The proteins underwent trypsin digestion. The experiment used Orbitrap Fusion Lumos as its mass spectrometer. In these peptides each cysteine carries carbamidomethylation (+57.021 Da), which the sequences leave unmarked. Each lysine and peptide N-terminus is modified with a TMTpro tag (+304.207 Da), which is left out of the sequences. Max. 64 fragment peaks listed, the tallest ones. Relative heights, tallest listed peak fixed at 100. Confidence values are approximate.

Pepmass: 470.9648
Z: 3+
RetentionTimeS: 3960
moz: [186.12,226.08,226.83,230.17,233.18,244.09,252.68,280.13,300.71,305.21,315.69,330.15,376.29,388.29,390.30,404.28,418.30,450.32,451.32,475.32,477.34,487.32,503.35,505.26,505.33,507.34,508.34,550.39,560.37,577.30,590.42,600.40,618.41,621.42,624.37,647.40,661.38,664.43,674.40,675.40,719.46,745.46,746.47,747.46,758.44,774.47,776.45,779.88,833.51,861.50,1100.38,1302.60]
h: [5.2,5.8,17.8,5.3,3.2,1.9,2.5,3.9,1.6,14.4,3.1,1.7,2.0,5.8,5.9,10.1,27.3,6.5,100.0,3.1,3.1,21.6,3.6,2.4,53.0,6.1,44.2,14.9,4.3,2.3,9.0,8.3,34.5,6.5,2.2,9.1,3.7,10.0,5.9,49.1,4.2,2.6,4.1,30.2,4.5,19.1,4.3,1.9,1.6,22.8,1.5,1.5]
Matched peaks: y1 +K (451.32) | y2 +V (550.39) | y3 +N (664.43) | b1 +L (418.30) | b2 +S (505.33) | b3 +L (618.41) | b4 +E (747.46) | b5 +N (861.50) | y3-NH3 (647.40) | y4-NH3 (776.45) | b2-H2O (487.32) | b3-H2O (600.40) | a1 (390.30) | a2 (477.34) | a3 (590.42) | a4 (719.46) | EN-H2O internal (226.08) | EN internal (244.09) | intact tag (305.21)
Possible peptides:
  LSLENVK (98%)
Mods: only the fixed ones | Mass error: -0.9 ppm | Share of listed intensity explained: 61% | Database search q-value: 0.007 | Precursor neutral mass: 1409.873 Da | Residues whose order the peaks leave open: none